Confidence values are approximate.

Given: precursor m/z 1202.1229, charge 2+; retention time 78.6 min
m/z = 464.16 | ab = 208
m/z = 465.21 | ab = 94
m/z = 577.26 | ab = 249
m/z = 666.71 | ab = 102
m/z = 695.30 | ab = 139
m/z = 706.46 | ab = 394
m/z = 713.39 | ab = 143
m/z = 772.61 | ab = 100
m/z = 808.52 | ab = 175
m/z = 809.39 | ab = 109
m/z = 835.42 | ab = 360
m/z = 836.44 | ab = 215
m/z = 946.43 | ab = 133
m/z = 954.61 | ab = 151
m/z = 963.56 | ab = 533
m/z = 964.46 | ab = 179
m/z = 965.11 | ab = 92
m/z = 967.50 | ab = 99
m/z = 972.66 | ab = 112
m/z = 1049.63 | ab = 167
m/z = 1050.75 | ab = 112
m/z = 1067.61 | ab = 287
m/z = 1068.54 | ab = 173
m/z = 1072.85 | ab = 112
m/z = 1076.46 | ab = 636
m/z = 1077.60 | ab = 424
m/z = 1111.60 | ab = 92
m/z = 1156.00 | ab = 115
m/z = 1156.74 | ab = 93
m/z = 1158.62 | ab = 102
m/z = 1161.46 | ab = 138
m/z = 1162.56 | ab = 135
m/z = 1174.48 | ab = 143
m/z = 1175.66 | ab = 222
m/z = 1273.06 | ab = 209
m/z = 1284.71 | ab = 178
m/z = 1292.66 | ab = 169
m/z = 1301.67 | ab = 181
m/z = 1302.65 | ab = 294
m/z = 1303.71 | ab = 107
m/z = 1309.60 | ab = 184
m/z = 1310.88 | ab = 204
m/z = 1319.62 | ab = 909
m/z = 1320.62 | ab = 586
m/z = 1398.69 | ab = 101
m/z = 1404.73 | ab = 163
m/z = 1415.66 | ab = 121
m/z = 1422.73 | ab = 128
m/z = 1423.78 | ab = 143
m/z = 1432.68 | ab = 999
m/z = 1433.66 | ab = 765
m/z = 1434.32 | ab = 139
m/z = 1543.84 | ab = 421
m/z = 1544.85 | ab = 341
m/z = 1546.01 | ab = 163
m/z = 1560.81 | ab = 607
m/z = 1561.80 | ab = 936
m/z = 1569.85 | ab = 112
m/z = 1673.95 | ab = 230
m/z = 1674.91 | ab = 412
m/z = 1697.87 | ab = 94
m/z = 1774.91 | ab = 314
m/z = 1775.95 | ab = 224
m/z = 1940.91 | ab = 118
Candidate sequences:
* QLATSQTLQLQDLQEELTSTR (confidence 0.99)
PTMs: none
Molecular formula: C100H171N29O39
Calculated monoisotopic mass: 2402.2289 Da
Share of listed intensity explained: 63%
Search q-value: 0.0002
Protein: Mitochondria-eating protein (SPATA18, E1BW58)
Taxon: Gallus gallus
Matched peaks: 464.16 [y4], 577.26 [y5], 706.46 [y6], 835.42 [y7], 963.56 [y8], 1076.46 [y9], 1319.62 [y11], 1432.68 [y12], 1560.81 [y13], 1673.95 [y14], 1774.91 [y15], 1697.87 [b15], 946.43 [y8-NH3], 1174.48 [y10-NH3], 1301.67 [y11-H2O], 1302.65 [y11-NH3], 1415.66 [y12-NH3], 713.39 [b7-NH3], 954.61 [b9-NH3], 1067.61 [b10-NH3], 1309.60 [b12-H2O], 1422.73 [b13-H2O], 1423.78 [b13-NH3], 836.44 [y7 iso1], 964.46 [y8 iso1], 1068.54 [b10-NH3 iso1], 1077.60 [y9 iso1], 1303.71 [y11-NH3 iso1], 1320.62 [y11 iso1], 1433.66 [y12 iso1], 1775.95 [y15 iso1]

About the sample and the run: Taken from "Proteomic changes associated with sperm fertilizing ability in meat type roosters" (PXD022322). The sample was taken from Gallus gallus. Conditions of this sample: material: spermatozoa. Digestion was done with trypsin. Run on LTQ Orbitrap Velos. Low-resolution MS/MS; allow 0.5 m/z on fragment masses.